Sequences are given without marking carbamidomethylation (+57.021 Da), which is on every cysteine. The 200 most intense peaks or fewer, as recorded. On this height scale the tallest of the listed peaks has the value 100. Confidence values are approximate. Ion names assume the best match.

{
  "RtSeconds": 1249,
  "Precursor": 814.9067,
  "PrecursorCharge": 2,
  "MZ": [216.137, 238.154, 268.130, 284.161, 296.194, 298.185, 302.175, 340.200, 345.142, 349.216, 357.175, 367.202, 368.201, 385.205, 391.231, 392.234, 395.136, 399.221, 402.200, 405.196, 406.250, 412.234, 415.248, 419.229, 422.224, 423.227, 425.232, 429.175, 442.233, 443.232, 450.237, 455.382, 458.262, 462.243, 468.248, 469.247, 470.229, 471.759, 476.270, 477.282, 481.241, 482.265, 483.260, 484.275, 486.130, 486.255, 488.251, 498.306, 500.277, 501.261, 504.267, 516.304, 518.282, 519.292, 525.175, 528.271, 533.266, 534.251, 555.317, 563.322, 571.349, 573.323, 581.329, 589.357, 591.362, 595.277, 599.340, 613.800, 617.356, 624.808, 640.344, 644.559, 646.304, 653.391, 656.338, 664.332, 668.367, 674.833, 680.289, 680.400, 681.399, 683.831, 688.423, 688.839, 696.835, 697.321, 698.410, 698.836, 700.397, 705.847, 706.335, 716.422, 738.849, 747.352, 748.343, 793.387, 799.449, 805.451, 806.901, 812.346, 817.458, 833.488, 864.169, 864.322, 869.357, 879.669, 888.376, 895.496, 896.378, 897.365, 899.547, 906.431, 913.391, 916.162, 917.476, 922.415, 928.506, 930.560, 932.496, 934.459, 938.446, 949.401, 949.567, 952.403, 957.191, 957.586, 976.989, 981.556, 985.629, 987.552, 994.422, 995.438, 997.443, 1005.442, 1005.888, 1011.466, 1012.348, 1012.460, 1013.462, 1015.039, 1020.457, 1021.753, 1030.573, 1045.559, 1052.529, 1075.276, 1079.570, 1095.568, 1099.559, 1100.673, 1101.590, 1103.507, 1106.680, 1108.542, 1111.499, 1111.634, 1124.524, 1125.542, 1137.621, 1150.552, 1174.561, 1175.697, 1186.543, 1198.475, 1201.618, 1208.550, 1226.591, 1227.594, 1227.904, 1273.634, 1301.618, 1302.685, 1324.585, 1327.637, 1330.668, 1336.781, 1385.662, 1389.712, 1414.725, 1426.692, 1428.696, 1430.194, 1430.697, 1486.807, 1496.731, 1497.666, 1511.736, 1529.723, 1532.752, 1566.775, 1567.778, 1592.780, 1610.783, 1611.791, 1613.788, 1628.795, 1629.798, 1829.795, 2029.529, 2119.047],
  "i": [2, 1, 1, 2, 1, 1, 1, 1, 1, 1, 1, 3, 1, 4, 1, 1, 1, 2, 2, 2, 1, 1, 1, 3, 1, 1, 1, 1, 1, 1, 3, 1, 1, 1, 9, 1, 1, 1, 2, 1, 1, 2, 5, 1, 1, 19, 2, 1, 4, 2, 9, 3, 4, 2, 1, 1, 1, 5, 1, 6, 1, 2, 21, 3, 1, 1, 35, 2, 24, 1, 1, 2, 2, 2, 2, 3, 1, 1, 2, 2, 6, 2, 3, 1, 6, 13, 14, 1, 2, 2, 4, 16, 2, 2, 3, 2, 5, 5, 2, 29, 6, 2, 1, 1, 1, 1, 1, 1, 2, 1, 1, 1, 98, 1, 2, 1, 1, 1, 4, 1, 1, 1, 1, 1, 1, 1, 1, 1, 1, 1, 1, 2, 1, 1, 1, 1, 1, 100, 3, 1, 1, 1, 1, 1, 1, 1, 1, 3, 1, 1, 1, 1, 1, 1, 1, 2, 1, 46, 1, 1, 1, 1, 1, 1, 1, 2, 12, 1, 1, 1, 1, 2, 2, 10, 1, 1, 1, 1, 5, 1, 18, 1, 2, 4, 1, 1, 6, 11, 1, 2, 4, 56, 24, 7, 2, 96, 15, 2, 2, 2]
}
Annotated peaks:
- 419.229: y4
- 534.251: y5
- 697.321: y6
- 812.346: y7
- 913.391: y8
- 1012.460: y9
- 1125.542: y10
- 1226.591: y11
- 613.800: y11 2+
- 1327.637: y12
- 664.332: y12 2+
- 1428.696: y13
- 1529.723: y14
- 302.175: b3
- 504.267: b5
- 617.356: b6
- 716.422: b7
- 817.458: b8
- 932.496: b9
- 1095.568: b10
- 402.200: y4-NH3
- 680.289: y6-NH3
- 896.378: y8-NH3
- 995.438: y9-NH3
- 705.847: y13-H2O 2+
- 706.335: y13-NH3 2+
- 1511.736: y14-H2O
- 284.161: b3-H2O
- 385.205: b4-H2O
- 486.255: b5-H2O
- 599.340: b6-H2O
- 698.410: b7-H2O
- 799.449: b8-H2O
- 476.270: a5
- 589.357: a6
- 688.423: a7
- 1628.795: parent
- 405.196: internal TTTT
- 1013.462: y9 isotope
- 1227.594: y11 isotope
- 1629.798: parent isotope
Peptide call: VTTTTIVTDYDNTGK, 0.99
Modified residues: none; Calculated mass: 1627.7941 Da; Precursor error: +2.9 ppm

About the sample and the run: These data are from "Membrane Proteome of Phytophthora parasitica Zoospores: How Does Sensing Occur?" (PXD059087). Sample: Phytophthora nicotianae. The sample: material: zoospore cell body membrane fraction; time: zoospore stage; medium: V8 liquid medium, then 2% water agar for 7 days, zoospores released in water; extract: membrane-enriched (Mem-PER), SDS-PAGE gel band in-gel tryptic digest. Protein digestion was performed with trypsin. For these measurements the instrument was timsTOF Pro.